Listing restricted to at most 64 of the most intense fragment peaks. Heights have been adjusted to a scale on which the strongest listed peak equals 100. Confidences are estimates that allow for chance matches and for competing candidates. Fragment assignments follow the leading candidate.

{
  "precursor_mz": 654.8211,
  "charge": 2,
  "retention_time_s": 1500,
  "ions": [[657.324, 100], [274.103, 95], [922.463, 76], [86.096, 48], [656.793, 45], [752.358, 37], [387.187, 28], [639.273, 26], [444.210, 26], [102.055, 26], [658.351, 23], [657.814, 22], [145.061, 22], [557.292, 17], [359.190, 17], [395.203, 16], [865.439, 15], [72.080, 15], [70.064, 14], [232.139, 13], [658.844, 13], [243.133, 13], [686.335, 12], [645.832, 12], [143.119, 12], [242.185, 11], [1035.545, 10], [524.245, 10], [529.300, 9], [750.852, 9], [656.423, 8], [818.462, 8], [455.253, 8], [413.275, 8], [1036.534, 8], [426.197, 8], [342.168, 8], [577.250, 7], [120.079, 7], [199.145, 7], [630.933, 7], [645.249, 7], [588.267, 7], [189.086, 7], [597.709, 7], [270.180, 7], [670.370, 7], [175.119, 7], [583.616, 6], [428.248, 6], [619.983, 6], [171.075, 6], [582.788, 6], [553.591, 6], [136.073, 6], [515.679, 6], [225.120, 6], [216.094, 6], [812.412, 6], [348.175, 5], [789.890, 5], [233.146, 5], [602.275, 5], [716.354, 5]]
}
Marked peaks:
m/z 86.096: immonium L/I
m/z 102.055: immonium E
m/z 136.073: immonium Y
m/z 145.061: b2
m/z 175.119: y1
m/z 232.139: y2
m/z 243.133: int. EI
m/z 274.103: b3
m/z 359.190: a4
m/z 387.187: b4
m/z 395.203: y3
m/z 426.197: b5-H2O
m/z 444.210: b5
m/z 524.245: y4
m/z 529.300: a6
m/z 557.292: b6
m/z 639.273: y5
m/z 670.370: b7
m/z 752.358: y6
m/z 865.439: y7
m/z 922.463: y8
m/z 1035.545: y9
Candidates, best first:
- SGEIGIIDEYGR - 99%
Modifications: none; Elemental formula: C56H89N15O21; Theoretical neutral mass: 1307.6357 Da; Mass error: -6.2 ppm; Backbone bonds with an ion: 10 of 11; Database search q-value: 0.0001; Taxon: Methylotuvimicrobium alcaliphilum; Observed mass: 1307.628 Da; Residues whose order the peaks leave open: S1-G2

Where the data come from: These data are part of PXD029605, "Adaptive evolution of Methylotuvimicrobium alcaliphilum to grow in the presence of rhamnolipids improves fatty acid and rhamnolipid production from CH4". Taxonomy: Methylotuvimicrobium alcaliphilum 20Z. The proteins had been digested by trypsin. Recorded on 6550 iFunnel Q-TOF LC/MS.